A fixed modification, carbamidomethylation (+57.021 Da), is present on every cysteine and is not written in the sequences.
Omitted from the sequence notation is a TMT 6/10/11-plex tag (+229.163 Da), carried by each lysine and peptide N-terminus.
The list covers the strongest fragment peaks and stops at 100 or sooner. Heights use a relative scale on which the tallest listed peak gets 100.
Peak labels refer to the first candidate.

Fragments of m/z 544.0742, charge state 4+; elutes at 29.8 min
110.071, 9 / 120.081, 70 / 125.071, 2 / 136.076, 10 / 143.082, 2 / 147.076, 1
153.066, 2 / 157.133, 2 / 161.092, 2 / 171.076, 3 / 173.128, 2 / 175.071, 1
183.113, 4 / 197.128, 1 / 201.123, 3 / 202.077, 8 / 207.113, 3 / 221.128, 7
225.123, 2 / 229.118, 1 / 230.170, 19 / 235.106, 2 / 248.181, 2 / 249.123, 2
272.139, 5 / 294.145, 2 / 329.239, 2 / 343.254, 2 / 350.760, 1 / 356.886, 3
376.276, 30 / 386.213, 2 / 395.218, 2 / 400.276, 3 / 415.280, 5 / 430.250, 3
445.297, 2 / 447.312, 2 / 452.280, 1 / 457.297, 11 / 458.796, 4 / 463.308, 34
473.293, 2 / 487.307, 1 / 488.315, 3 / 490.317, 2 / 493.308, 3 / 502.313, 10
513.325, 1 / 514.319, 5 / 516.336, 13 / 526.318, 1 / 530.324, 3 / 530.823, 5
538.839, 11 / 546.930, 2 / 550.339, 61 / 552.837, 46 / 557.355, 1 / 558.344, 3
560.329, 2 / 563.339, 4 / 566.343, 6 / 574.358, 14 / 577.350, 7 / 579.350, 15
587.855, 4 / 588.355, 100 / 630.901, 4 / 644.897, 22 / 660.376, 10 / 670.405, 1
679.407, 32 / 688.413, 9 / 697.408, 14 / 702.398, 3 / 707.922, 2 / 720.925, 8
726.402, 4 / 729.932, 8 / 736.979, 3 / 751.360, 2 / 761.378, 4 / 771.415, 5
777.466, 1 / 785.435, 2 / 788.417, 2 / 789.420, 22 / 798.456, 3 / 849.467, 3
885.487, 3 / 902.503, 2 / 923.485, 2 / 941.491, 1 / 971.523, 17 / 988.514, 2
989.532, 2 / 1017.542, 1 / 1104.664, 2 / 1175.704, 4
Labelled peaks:
y1 +K 376.276
y2 +S 463.308
y3 +S 550.339
y4 +F 697.408
y5 +T 798.456
y6 +S 885.487
b2^2 +KI 350.760
b3^2 +E 415.280
b4^2 +S 458.796
b5^2 +S 502.313
b6 +T 1104.664
b6^2 552.837
b7 +A 1175.704
b7^2 588.355
b8^2 +I 644.897
b9^2 +S 688.413
y2-H2O 445.297
b5-H2O^2 493.308
b7-H2O^2 579.350
b10-H2O^2 729.932
internal SS-CO 147.076
internal IS-CO 173.128
internal SS 175.071
internal IS-H2O 183.113
internal IS 201.123
internal FS-CO 207.113
internal TF-CO 221.128
internal FS 235.106
internal TF 249.123
Imm-F 120.081
cleaved tag 230.170
ID: KIESSTAISTFSSK - very high, 99%
Calculated mass: 2172.2610 Da
Bonds covered: 12 of 13
Protein match: TonB-dependent receptor (EU348_06015, A0A411DK81)
Protein positions: 49-62
Order taken from the database: K1-I2

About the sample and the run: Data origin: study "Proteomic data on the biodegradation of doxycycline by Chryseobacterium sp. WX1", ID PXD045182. The sample was taken from Chryseobacterium sp. P567. The sample: strain: WX1; material: cells; time: 24 h; medium: doxycycline degradation medium. Peptides were produced with trypsin as the protease. Peptides were fragmented with HCD and the spectra were recorded on Orbitrap Exploris 480.